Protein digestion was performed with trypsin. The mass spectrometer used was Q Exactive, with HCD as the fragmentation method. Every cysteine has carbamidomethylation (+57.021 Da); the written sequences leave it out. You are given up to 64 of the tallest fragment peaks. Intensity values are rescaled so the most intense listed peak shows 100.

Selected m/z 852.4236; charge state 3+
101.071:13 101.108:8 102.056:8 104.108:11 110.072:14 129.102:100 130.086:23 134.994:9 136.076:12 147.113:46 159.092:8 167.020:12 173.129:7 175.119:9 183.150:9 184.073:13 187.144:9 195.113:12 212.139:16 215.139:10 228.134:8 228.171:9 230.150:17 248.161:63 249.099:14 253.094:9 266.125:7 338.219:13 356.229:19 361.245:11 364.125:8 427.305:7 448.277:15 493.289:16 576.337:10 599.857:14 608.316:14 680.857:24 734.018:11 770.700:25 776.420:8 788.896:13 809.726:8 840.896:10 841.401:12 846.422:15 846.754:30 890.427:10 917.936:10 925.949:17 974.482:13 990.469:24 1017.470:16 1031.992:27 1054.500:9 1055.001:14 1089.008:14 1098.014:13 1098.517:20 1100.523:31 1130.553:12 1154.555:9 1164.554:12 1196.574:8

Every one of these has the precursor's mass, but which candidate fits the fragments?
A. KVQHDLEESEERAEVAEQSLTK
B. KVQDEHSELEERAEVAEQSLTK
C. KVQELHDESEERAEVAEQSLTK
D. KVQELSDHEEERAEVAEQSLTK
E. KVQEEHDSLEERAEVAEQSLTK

Candidate A, KVQHDLEESEERAEVAEQSLTK. Matched b and y ions stand at 24 for A, 18 for B, 19 for C, 18 for D and 18 for E.

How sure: 99%
Fragment matches: y1 +K = 147.113; y2 +T = 248.161; y3 +L = 361.245; y4 +S = 448.277; y5 +Q = 576.337; y7 +AE = 776.420; y12++ = 680.857; y14++ +SE = 788.896; y16++ +EE = 917.936; y17++ +L = 974.482; y18++ +D = 1031.992; y19++ +H = 1100.523; y19+++ = 734.018; y20++ +Q = 1164.554; y21+++ +V = 809.726; b2 +KV = 228.171; b3 +Q = 356.229; b4 +H = 493.289; b5 +D = 608.316; b14++ = 840.896; b15++ +V = 890.427; b16++ +A = 925.949; b17++ +E = 990.469; b18++ +Q = 1054.500; b19++ +S = 1098.014; b20++ +L = 1154.555; y1-H2O = 129.102; y1-NH3 = 130.086; y2-H2O = 230.150; b3-H2O = 338.219; b19-H2O++ = 1089.008; b21-NH3++ = 1196.574; a1 = 101.108; precursor-H2O+++ = 846.422; precursor-NH3+++ = 846.754; LT-CO internal = 187.144; LT internal = 215.139; VQ internal = 228.134; HD internal = 253.094; QH internal = 266.125; Q immonium = 101.071; E immonium = 102.056; H immonium = 110.072; b14++ isotope = 841.401; b18++ isotope = 1055.001; b19++ isotope = 1098.517